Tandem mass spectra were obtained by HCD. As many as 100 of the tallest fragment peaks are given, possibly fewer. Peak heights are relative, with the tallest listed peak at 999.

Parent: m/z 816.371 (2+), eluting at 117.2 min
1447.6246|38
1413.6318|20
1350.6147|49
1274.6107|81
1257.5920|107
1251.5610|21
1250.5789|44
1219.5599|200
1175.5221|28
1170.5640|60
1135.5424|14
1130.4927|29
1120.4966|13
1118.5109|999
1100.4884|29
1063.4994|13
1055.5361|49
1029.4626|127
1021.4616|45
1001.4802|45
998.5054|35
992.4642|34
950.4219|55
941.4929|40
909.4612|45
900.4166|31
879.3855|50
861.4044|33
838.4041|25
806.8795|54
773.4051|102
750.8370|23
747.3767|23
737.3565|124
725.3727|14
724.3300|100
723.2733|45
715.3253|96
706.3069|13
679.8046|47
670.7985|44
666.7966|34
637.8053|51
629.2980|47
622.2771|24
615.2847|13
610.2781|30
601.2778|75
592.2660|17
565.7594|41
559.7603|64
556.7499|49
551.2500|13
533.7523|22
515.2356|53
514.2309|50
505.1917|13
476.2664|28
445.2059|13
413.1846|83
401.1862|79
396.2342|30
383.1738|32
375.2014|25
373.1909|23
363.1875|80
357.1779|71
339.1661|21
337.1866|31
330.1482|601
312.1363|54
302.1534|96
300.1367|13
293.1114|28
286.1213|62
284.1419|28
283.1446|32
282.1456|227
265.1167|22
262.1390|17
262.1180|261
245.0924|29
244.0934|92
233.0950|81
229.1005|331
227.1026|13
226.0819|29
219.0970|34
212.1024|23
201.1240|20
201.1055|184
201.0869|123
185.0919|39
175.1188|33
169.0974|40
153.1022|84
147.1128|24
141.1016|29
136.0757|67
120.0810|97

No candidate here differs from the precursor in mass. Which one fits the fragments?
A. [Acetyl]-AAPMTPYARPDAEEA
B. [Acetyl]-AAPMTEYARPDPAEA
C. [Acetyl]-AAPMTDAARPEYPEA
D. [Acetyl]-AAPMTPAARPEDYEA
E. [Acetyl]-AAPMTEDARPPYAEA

The answer is [Acetyl]-AAPMTPAARPEDYEA, option D. b and y ion matches: 15 for A, 14 for B, 14 for C, 19 for D and 13 for E.

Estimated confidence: very strong, 99%
Fragment assignments:
136.0757,Y immonium
185.0919,b2
201.0869,y2-H2O
219.0970,y2
282.1456,b3
300.1367,int. APM
312.1363,int. PMT-H2O
330.1482,int. PMT
396.2342,int. PAAR
401.1862,int. APMT
413.1846,b4
505.1917,int. PEDY
514.2309,b5
551.2500,y10-NH3++
559.7603,y10++
601.2778,y11-H2O++
610.2781,y11++
666.7966,y12-H2O++
715.3253,y13-H2O++
723.2733,y6
724.3300,y13++
750.8370,y14-H2O++
879.3855,y7
909.4612,b9
950.4219,y8
1021.4616,y9
1100.4884,y10-H2O
1118.5109,y10
1135.5424,b11
1219.5599,y11
1250.5789,b12
1350.6147,y12
1413.6318,b13